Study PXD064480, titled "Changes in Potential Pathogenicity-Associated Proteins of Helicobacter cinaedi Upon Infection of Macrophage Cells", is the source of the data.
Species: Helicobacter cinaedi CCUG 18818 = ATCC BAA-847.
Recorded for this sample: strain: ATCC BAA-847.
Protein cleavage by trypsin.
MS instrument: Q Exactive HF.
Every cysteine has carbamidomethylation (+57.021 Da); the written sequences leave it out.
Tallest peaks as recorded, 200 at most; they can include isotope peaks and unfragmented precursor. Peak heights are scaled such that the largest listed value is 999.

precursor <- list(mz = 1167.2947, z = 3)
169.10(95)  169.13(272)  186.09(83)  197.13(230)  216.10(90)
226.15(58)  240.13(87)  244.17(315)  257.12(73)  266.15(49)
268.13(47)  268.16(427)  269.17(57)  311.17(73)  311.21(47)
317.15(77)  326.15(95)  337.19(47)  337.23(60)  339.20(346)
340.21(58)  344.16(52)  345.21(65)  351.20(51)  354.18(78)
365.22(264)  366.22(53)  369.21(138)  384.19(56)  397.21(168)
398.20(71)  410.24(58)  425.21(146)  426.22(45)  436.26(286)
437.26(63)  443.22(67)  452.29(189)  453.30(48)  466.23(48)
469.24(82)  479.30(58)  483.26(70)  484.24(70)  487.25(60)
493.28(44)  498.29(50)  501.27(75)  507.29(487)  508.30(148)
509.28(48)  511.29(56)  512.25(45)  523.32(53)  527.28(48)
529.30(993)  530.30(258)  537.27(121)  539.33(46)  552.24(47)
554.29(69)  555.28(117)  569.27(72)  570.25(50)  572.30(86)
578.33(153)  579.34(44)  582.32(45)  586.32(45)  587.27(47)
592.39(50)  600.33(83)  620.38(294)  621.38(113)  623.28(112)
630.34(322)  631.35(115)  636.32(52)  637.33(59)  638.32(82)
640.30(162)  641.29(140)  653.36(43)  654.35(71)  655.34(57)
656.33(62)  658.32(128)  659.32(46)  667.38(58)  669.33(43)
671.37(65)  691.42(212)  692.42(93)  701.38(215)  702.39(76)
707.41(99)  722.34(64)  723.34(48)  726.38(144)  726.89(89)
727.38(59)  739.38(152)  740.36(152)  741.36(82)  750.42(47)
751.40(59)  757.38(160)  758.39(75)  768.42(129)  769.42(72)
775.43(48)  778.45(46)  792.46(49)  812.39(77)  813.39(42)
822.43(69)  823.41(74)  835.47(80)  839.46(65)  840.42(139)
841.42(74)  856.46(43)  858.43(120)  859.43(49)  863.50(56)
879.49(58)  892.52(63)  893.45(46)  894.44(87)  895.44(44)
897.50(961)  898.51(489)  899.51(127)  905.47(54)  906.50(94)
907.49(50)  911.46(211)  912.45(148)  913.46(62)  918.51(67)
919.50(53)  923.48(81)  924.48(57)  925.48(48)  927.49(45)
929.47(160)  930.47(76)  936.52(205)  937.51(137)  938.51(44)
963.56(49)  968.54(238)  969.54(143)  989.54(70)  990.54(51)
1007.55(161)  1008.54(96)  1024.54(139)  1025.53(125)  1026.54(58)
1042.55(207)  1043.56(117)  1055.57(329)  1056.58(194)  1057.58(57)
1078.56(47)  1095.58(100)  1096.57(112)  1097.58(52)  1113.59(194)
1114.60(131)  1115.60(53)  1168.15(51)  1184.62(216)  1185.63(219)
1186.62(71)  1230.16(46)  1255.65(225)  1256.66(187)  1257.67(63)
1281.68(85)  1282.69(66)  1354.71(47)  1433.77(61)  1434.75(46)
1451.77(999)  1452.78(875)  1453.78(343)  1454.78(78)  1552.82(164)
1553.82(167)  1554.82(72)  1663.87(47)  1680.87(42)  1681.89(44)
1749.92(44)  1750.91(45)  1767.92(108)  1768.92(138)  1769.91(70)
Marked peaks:
244.17,y2 +PK
345.21,y3 +T
529.30,y5 +PS
630.34,y6 +T
701.38,y7 +A
897.50,y9 +PV
968.54,y10 +A
1055.57,y11 +S
1184.62,y12 +E
1255.65,y13 +A
1354.71,y14 +V
1451.77,y15 +P
726.38,y15^2+
1552.82,y16 +T
1680.87,y17 +Q
1767.92,y18 +S
186.09,b2 +AN
257.12,b3 +A
344.16,b4 +S
443.22,b5 +V
658.32,b8 +SGA
757.38,b9 +V
858.43,b10 +T
929.47,b11 +A
1042.55,b12 +I
1113.59,b13 +A
1281.68,b15 +PA
226.15,y2-H2O
511.29,y5-H2O
879.49,y9-H2O
1433.77,y15-H2O
1434.75,y15-NH3
1185.63,y25-NH3^2+
326.15,b4-H2O
425.21,b5-H2O
512.25,b6-H2O
569.27,b7-H2O
570.25,b7-NH3
640.30,b8-H2O
641.29,b8-NH3
739.38,b9-H2O
840.42,b10-H2O
911.46,b11-H2O
1024.54,b12-H2O
1025.53,b12-NH3
1095.58,b13-H2O
169.10,internal AP
169.13,internal PV-CO
197.13,internal PV
216.10,internal SQ
240.13,internal APA
266.15,internal PAP
268.16,internal APV
317.15,internal SQT
337.19,internal APAP
339.20,internal APVA
365.22,internal PAPV
369.21,internal TPVA
397.21,internal PVAE
436.26,internal PAPVA
452.29,internal PVAAI
484.24,internal PVAES
507.29,internal PAPVAA
555.28,internal PVAESA
269.17,internal APV iso1
340.21,internal APVA iso1
366.22,internal PAPV iso1
437.26,internal PAPVA iso1
508.30,internal PAPVAA iso1
530.30,y5 iso1
631.35,y6 iso1
659.32,b8 iso1
702.39,y7 iso1
726.89,y15^2+ iso1
758.39,b9 iso1
859.43,b10 iso1
898.51,y9 iso1
899.51,y9 iso2
912.45,b11-H2O iso1
913.46,b11-H2O iso2
930.47,b11 iso1
969.54,y10 iso1
1026.54,b12-NH3 iso1
1043.56,b12 iso1
1056.58,y11 iso1
1057.58,y11 iso2
1096.57,b13-H2O iso1
1097.58,b13-H2O iso2
1114.60,b13 iso1
1115.60,b13 iso2
1256.66,y13 iso1
1257.67,y13 iso2
1282.69,b15 iso1
1452.78,y15 iso1
1453.78,y15 iso2
1454.78,y15 iso3
1553.82,y16 iso1
1554.82,y16 iso2
1768.92,y18 iso1
1769.91,y18 iso2
Sequence: ANASVSGAVTAIAPAPVAAISQTPVAESAPVATPSTPK
Probability correct: 99%
Modified residues: none
Elemental formula: C153H255N41O52
Precursor mass error: +1.5 ppm
Bond coverage: 26 of 37
Measured neutral mass: 3498.862 Da